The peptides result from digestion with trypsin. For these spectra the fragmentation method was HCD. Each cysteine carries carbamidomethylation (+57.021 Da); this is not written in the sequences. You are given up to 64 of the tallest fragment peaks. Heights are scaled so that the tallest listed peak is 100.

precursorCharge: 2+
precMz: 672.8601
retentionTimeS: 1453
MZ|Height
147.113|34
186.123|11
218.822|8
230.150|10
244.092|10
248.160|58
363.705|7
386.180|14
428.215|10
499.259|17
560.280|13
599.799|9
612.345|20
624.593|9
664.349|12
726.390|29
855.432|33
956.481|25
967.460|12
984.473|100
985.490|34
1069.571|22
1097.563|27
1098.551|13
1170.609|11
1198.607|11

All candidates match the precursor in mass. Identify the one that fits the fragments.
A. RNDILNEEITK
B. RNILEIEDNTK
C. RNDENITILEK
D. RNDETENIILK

A
Match counts for b and y ions: 13 for A, 5 for B, 6 for C and 4 for D.

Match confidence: 0.99
Marked peaks: b8 = 984.473 | y2 = 248.160 | y1 = 147.113 | b7 = 855.432 | b6 = 726.390 | b9 = 1097.563 | a8 = 956.481 | b5 = 612.345 | b4 = 499.259 | b3 = 386.180 | b8-NH3 = 967.460 | p-NH3 2+ = 664.349 | y10-H2O = 1170.609 | b10 = 1198.607 | b7 2+ = 428.215 | y2-H2O = 230.150 | int. NE = 244.092 | b10 2+ = 599.799 | b6 2+ = 363.705